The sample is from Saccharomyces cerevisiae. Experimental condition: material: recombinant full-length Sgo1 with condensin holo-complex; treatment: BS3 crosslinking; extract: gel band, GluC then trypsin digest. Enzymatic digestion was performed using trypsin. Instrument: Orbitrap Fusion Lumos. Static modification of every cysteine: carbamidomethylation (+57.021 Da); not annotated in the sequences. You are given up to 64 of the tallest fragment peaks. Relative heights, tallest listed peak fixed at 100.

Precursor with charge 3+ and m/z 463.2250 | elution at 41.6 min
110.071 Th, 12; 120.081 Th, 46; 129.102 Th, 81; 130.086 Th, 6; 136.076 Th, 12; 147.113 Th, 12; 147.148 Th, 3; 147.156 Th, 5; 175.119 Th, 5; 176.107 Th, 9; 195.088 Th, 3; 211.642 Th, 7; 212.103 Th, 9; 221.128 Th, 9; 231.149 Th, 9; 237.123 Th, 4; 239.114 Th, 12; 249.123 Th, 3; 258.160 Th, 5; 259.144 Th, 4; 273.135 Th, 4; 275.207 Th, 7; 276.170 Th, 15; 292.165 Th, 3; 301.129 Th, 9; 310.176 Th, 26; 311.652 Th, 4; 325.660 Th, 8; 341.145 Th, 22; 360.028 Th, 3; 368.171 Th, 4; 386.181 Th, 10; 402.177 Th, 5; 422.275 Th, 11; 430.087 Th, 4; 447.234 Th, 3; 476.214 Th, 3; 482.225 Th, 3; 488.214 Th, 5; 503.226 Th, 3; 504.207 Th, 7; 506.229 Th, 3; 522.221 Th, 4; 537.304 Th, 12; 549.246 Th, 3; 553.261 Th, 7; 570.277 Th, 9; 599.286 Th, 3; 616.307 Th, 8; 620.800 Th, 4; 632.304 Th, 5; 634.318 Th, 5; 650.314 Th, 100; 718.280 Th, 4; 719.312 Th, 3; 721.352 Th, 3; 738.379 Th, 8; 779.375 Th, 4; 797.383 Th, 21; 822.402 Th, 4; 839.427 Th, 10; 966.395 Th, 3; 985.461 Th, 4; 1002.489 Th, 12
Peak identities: y1 +K at 147.113, y2 +K at 275.207, y3 +F at 422.275, y3++ at 211.642, y4 +D at 537.304, y6 +SN at 738.379, y7 +T at 839.427, y8 +Y at 1002.489, y9++ +H at 570.277, y10++ +T at 620.800, b2 +FT at 249.123, b3 +H at 386.181, b4 +Y at 549.246, b8 at 966.395, y1-H2O at 129.102, y1-NH3 at 130.086, y5-NH3 at 634.318, y6-NH3 at 721.352, y7-NH3 at 822.402, y8-NH3 at 985.461, b3-H2O at 368.171, b6-H2O at 719.312, a2 at 221.128, internal THY at 402.177, internal THYT at 503.226, Imm-H at 110.071, Imm-F at 120.081, Imm-Y at 136.076
Hits:
- FTHYTSNDFKK: 99%
Cleavages seen: 9 of 10 | From protein: E3 ubiquitin-protein ligase TOM1 (TOM1, Q03280) | Location: 211-221 | Taxon: Saccharomyces cerevisiae | Order taken from the database: S6-N7